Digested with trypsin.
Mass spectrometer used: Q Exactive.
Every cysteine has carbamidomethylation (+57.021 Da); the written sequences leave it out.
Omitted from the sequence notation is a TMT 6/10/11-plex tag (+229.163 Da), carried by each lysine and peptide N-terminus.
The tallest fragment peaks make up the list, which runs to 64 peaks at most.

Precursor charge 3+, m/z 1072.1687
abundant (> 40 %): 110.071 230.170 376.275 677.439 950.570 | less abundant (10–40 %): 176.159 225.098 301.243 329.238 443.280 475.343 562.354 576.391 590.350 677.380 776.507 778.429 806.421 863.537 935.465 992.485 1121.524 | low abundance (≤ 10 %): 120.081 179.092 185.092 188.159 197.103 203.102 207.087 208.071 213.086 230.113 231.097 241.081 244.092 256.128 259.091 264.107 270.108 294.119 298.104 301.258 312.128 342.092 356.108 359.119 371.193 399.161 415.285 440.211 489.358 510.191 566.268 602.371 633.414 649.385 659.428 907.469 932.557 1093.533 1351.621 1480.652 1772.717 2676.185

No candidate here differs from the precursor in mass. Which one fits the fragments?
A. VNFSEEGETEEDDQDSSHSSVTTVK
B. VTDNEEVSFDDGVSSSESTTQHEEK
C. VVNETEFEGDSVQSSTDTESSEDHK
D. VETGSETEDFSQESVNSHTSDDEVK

Answer A: VNFSEEGETEEDDQDSSHSSVTTVK.

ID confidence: 99%
Assignments:
m/z 376.275: y1 +K
m/z 475.343: y2 +V
m/z 576.391: y3 +T
m/z 677.439: y4 +T
m/z 776.507: y5 +V
m/z 863.537: y6 +S
m/z 950.570: y7 +S
m/z 329.238: b1 +V
m/z 443.280: b2 +N
m/z 590.350: b3 +F
m/z 677.380: b4 +S
m/z 806.421: b5 +E
m/z 935.465: b6 +E
m/z 992.485: b7 +G
m/z 1121.524: b8 +E
m/z 1351.621: b10 +TE
m/z 1480.652: b11 +E
m/z 659.428: y4-H2O
m/z 932.557: y7-H2O
m/z 301.243: a1
m/z 415.285: a2
m/z 562.354: a3
m/z 649.385: a4
m/z 778.429: a5
m/z 907.469: a6
m/z 1093.533: a8
m/z 185.092: TT-H2O internal
m/z 197.103: SH-CO internal
m/z 203.102: TT internal
m/z 207.087: SH-H2O internal
m/z 213.086: ET-H2O internal
m/z 225.098: SH internal
m/z 231.097: ET internal
m/z 241.081: EE-H2O internal
m/z 244.092: DQ internal
m/z 259.091: EE internal
m/z 294.119: SSH-H2O internal
m/z 312.128: SSH internal
m/z 359.119: DDQ internal
m/z 399.161: SSHS internal
m/z 110.071: imm H
m/z 120.081: imm F
m/z 230.170: cleaved tag